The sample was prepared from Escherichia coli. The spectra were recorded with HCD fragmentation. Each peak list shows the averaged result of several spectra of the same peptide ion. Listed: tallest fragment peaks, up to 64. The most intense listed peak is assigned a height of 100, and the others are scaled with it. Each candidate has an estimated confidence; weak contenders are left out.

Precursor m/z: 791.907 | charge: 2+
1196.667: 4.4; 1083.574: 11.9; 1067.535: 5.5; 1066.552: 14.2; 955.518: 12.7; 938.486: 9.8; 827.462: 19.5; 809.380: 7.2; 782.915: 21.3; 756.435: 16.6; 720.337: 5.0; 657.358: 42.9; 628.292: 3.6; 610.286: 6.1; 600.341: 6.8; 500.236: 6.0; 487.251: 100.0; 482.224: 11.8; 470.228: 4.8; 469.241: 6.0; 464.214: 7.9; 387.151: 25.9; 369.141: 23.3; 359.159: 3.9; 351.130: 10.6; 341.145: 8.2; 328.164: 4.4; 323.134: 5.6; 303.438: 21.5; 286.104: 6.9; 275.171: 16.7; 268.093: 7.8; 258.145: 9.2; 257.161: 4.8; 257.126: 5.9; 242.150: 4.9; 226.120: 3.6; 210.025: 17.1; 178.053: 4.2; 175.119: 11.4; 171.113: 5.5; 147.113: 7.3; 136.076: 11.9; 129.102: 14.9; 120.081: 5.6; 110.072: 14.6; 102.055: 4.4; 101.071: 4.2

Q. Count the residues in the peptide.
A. Length: 14 residues.

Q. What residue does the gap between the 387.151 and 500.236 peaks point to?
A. Gap of 113.085 observed, consistent with residue mass 113.084 for leucine or isoleucine (L/I).

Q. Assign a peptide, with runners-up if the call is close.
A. (+42.01)-ENTLQQAVGLPDQK
Estimated confidence: 99%

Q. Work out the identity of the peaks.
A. immonium Q (101.07), immonium E (102.06), y1-H2O (129.10), y1 (147.11), internal AV (171.11), internal LQ (242.15), internal QQ (257.13), y2-H2O (257.16), y2-NH3 (258.15), b2-H2O (268.09), y2 (275.17), b2 (286.10), internal QQA (328.16), internal PDQ (341.15), a3 (359.16), b3-H2O (369.14), b3 (387.15), y4-H2O (469.24), y4-NH3 (470.23), b4-H2O (482.22), y4 (487.25), b4 (500.24), y5 (600.34), b5-H2O (610.29), b5 (628.29), y6 (657.36), b7-H2O (809.38), y8 (827.46), y9-NH3 (938.49), y9 (955.52), y10-NH3 (1066.55), y10 (1083.57), y11 (1196.67)

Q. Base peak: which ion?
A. For m/z 487.251, the assignment is y4: the last 4 residues (PDQK), charge 1+.

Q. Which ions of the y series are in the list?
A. y1, y2, y4, y5, y6, y8, y9, y10 and y11.

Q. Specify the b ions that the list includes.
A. b2, b3, b4 and b5.

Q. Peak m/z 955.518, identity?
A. mz=955.518; ion=y9; description=the last 9 residues (QAVGLPDQK), charge 1+